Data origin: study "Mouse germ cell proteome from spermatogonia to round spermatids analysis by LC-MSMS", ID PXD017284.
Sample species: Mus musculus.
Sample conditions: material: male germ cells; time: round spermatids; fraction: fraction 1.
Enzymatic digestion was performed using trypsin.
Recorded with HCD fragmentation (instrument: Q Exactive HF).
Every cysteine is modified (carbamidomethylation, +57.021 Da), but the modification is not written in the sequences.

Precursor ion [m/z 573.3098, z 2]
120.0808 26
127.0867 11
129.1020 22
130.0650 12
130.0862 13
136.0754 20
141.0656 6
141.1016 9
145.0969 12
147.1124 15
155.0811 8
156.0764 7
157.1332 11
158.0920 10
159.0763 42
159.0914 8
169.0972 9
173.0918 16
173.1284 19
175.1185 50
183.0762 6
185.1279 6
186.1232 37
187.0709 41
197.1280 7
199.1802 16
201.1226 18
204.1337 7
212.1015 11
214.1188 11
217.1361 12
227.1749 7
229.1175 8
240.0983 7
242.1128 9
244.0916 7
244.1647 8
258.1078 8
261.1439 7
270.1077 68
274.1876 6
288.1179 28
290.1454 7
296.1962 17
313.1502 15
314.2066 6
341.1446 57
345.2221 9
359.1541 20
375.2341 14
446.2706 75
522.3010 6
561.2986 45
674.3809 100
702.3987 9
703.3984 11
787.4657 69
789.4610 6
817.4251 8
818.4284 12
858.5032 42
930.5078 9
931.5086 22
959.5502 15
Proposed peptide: DATAIIDTGLR [0.99]
Mods: none | Molecular formula: C48H84N14O18 | Theoretical neutral mass: 1144.6088 Da | Intensity explained: 63% | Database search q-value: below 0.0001 | Protein's organism: Mus musculus
Fragment matches: y1 at 175.1185, y3 at 345.2221, y4 at 446.2706, y5 at 561.2986, y6 at 674.3809, y7 at 787.4657, y8 at 858.5032, y9 at 959.5502, b2 at 187.0709, b3 at 288.1179, b4 at 359.1541, y1-NH3 at 158.0920, b3-H2O at 270.1077, b4-H2O at 341.1446, a2 at 159.0763, internal-AT-CO at 145.0969, internal-AT-H2O at 155.0811, internal-AI-CO at 157.1332, internal-AT at 173.0918, internal-AI at 185.1279, internal-II-CO at 199.1802, internal-ID-CO at 201.1226, internal-II at 227.1749, internal-ID at 229.1175